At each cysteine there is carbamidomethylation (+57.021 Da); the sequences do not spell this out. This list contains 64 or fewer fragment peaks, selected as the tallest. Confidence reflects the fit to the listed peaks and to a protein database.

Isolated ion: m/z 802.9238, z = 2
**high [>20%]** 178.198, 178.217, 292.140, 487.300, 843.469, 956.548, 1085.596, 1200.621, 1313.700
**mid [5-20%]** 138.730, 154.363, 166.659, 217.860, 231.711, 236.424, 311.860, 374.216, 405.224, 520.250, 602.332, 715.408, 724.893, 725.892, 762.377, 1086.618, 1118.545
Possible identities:
* PGHLDEIQLDIQAR - firm
Calculated monoisotopic mass: 1603.8318 Da
Precursor mass error: +0.8 ppm
Neutral mass: 1603.833 Da
Cleavage: one end was not made by the enzyme
Peak identities: 1200.621 (y10), 1313.700 (y11), 292.140 (b3), 843.469 (y7), 1085.596 (y9), 487.300 (y4), 956.548 (y8), 725.892 (y12++), 520.250 (b5), 405.224 (b4), 715.408 (y6), 602.332 (y5), 762.377 (b7), 1118.545 (b10), 374.216 (y3)

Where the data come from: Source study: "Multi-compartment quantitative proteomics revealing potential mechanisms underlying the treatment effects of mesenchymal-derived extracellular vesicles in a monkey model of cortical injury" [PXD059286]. Taxonomy: Macaca mulatta. Sample details: material: depleted plasma; health: cortical injury of primary motor cortex; time: 14 days after injury (before second infusion). The protease used was trypsin. MS2 spectra: HCD, acquired on Orbitrap Fusion Lumos.